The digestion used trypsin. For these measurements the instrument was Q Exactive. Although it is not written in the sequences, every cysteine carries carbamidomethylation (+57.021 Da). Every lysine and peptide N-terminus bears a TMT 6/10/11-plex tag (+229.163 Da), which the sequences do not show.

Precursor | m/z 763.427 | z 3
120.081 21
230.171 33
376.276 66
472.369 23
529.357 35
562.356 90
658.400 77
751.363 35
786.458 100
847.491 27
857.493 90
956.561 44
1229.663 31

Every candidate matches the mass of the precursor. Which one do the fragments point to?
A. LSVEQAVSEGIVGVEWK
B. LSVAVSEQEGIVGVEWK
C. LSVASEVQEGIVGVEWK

(A)
Matched b and y fragment ions: 9 for A, 5 for B and 5 for C.

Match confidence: probable
Fragment matches:
y_1 +K: 376.28
y_2 +W: 562.36
y_5 +GVE: 847.49
b_3 +LSV: 529.36
b_4 +E: 658.40
b_5 +Q: 786.46
b_6 +A: 857.49
b_7 +V: 956.56
b_10 +SEG: 1229.66
intact tag: 230.17